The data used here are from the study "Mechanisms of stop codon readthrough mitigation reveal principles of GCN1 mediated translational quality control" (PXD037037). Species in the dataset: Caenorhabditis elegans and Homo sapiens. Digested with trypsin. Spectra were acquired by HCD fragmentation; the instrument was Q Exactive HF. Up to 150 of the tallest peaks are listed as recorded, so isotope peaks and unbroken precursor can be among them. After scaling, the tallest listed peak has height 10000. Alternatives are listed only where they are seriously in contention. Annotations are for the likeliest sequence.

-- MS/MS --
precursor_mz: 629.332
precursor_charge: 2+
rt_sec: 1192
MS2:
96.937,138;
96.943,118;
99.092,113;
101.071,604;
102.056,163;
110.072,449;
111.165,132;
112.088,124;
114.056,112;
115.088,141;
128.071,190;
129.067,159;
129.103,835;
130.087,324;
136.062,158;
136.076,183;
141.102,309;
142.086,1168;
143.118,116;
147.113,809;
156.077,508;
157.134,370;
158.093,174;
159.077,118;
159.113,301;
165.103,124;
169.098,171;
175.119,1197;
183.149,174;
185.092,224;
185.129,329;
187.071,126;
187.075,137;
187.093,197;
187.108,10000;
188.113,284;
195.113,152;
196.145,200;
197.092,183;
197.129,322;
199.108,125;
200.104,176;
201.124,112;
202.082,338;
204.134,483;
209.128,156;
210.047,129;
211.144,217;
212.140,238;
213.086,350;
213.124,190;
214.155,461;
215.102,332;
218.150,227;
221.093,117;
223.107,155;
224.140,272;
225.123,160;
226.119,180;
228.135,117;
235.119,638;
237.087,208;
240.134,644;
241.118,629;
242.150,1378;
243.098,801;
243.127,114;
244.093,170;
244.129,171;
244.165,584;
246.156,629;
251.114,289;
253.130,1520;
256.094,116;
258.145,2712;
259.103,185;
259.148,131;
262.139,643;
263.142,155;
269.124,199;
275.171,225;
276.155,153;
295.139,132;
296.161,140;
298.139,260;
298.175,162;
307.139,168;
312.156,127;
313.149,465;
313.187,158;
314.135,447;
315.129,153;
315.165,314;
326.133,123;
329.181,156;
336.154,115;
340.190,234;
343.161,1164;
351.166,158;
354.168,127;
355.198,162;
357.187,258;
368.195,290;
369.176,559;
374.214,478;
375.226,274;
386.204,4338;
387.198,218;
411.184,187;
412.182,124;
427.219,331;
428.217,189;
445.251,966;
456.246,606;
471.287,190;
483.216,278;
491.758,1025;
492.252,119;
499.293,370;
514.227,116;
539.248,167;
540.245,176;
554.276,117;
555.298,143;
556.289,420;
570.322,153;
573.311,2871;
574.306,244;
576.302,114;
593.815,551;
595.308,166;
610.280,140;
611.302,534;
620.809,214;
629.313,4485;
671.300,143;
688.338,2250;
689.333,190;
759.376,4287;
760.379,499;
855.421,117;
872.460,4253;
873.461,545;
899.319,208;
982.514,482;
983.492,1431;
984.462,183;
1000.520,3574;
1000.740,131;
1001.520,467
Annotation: 386.204 b3, 759.376 y7, 872.460 y8, 1000.520 y9, 573.311 y5, 258.145 b2, 688.338 y6, 983.492 y9-NH3, 242.150 int(QL), 175.119 y1, 491.758 y9-H2O(2+), 445.251 y4, 240.134 b2-H2O, 241.118 b2-NH3, 246.156 y2, 101.071 imm. Q, 369.176 b3-NH3, 593.815 y10(2+), 873.461 y8 13C, 760.379 y7 13C, 982.514 y9-H2O, 374.214 y3, 1001.520 y9 13C, 214.155 int(QL-CO), 556.289 y5-NH3, 157.134 int(LA-CO), 499.293 b4, 185.129 int(LA), 315.165 int(K(+58.01)Q), 368.195 b3-H2O, 357.187 y3-NH3, 428.217 y8-NH3(2+), 200.104 int(QA), 158.093 y1-NH3, 244.093 int(DQ), 313.187 int(QLA), 315.129 int(ADQ), 570.322 b5, 259.148 b2 13C, 187.071 int(AD), 112.088 imm. R-NH3, 492.252 y9-NH3(2+), 159.077 int(AD-CO)
First choice: AK(+58.01)QLADQAQAR - 75%; alternatively other - 25%